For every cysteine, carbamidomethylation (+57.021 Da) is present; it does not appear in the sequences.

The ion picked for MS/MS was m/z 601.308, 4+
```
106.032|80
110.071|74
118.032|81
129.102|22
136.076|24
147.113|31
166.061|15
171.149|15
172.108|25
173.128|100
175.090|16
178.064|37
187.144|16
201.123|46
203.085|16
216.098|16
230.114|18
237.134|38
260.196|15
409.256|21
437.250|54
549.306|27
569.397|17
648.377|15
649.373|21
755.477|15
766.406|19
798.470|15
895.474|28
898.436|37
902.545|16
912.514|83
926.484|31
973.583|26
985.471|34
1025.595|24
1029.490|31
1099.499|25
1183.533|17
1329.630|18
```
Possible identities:
  SIVHPSYNSNTLNNDIM[Oxidation]LIKL (highly likely)
Modified residues: oxidation on M17
Explained intensity: 38%
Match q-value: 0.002
Protein: Serine protease 1 (PRSS1, P00760)
Species: Bos taurus
Termini: one end was not made by the enzyme
Residues whose order the peaks leave open: S1-I2, V3-H4, P5-N8, N10-L18, K20-L21
Explained peaks:
```
106.032|80 unassigned
110.071|74 imm(H)
118.032|81 unassigned
129.102|22 unassigned
136.076|24 imm(Y)
147.113|31 unassigned
166.061|15 unassigned
171.149|15 unassigned
172.108|25 unassigned
173.128|100 a2
175.090|16 unassigned
178.064|37 unassigned
187.144|16 y3++
201.123|46 b2
203.085|16 unassigned
216.098|16 unassigned
230.114|18 unassigned
237.134|38 unassigned
260.196|15 y2
409.256|21 a4
437.250|54 b4
549.306|27 unassigned
569.397|17 y5-CH4SO
648.377|15 unassigned
649.373|21 unassigned
755.477|15 unassigned
766.406|19 unassigned
798.470|15 unassigned
895.474|28 unassigned
898.436|37 b8
902.545|16 unassigned
912.514|83 unassigned
926.484|31 unassigned
973.583|26 unassigned
985.471|34 b9
1025.595|24 y9-CH4SO
1029.490|31 unassigned
1099.499|25 unassigned
1183.533|17 b11-NH3
1329.630|18 unassigned
```

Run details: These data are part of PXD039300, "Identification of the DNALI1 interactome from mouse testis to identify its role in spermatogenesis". The sample under study is from Mus musculus. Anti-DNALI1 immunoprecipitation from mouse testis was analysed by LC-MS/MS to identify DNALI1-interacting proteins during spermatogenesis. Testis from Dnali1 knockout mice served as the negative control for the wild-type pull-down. Sample details: material: testis; genotype: Dnali1 knockout; treatment: anti-DNALI1 immunoprecipitation; extract: anti-DNALI1 immunoprecipitate; method: Orbitrap Fusion HCD DDA. The digest was prepared with trypsin. Charge deconvolution was applied to those fragments whose charge was readable.